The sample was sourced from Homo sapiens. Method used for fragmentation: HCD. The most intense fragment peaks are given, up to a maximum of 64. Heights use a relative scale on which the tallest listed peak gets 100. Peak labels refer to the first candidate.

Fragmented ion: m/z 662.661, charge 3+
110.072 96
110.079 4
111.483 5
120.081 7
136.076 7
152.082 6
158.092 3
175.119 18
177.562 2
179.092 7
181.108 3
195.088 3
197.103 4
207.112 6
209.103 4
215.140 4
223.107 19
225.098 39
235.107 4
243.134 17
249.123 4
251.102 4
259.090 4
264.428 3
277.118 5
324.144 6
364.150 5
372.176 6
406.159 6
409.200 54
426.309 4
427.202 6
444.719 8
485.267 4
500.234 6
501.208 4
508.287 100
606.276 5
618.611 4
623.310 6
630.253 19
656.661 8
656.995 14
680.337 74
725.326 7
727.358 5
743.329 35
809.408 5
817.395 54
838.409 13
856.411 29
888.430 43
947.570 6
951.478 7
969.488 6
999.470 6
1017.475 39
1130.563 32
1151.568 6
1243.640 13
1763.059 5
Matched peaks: 110.07 = imm(H) | 120.08 = imm(F) | 136.08 = imm(Y) | 158.09 = y1-NH3 | 175.12 = y1 | 181.11 = int. AH-CO | 195.09 = int. HG | 197.10 = a2 | 207.11 = int. SF-CO | 209.10 = int. AH | 215.14 = int. EL-CO | 225.10 = b2 | 235.11 = int. SF | 243.13 = int. EL | 249.12 = int. FE-CO | 259.09 = int. EE | 277.12 = int. FE | 364.15 = int. SFE | 372.18 = b6 2+ | 406.16 = int. FEE | 409.20 = y7 2+ | 444.72 = y8 2+ | 500.23 = y9-H2O 2+ | 501.21 = b4 | 508.29 = y4 | 623.31 = y5 | 630.25 = b5 | 656.66 = precursor-H2O 3+ | 657.00 = precursor-H2O 3+ isotope | 680.34 = y6 | 725.33 = b6-H2O | 743.33 = b6 | 817.40 = y7 | 838.41 = b7-H2O | 856.41 = b7 | 888.43 = y8 | 999.47 = y9-H2O | 1017.48 = y9 | 1130.56 = y10 | 1151.57 = b10-H2O | 1243.64 = y11
Proposed sequence: HSFEELLLEAHGDYGLR (confidence 0.99)
Formula: C89H132N24O28 | Explained intensity: 88% | Backbone bonds with an ion: 12 of 16 | From protein: RWD domain-containing protein 2A (RWDD2A, Q9UIY3) | Taxon: Homo sapiens | Measured neutral mass: 1984.961 Da